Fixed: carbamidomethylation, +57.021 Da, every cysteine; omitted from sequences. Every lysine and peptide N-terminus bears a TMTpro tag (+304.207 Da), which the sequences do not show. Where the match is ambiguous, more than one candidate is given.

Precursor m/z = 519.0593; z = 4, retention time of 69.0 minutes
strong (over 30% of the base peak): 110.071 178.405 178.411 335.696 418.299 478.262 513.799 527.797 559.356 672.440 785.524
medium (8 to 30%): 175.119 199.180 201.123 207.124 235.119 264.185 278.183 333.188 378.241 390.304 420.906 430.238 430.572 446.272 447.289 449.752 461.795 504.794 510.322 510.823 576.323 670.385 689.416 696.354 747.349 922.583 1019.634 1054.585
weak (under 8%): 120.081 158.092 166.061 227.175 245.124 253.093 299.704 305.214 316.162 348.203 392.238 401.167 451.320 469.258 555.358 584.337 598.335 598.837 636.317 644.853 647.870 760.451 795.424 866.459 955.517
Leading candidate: LHDIDGVPHLILIASR
How sure: high, 99%
PTMs: only the fixed ones
Chemical formula: C88[13C]7H158N24[15N]2O25
Monoisotopic mass: 2072.2067 Da
Precursor error: +0.7 ppm
Bonds covered: 14 of 15
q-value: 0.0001
Neutral mass: 2072.208 Da
Order not shown by the fragments: A14-S15
Matched peaks:
y1	175.119
y3	333.188
y4	446.272
y5	559.356
y6	672.440
y7	785.524
y8	922.583
y8^2	461.795
y9	1019.634
y9^2	510.322
b1	418.299
b2	555.358
b2^2	278.183
b3	670.385
b3^2	335.696
b4^2	392.238
b5^2	449.752
b6	955.517
b6^2	478.262
b7	1054.585
b7^2	527.797
b8^2	576.323
b9^2	644.853
b9^3	430.238
y1-17	158.092
y2-17	245.124
y3-17	316.162
b6-18^2	469.258
a1	390.304
internal-LI-28	199.180
internal-PH-28	207.124
internal-LI	227.175
internal-PH	235.119
internal-HD	253.093
internal-PHL	348.203
internal-DIDG	401.167
imm(H)	110.071
tag ion	305.214
b9^3 isotope	430.572
y9^2 isotope	510.823

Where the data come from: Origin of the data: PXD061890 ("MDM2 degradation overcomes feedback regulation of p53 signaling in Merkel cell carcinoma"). The sample comes from Homo sapiens. Enzyme: trypsin. Acquisition details: instrument Orbitrap Fusion Lumos, fragmentation HCD.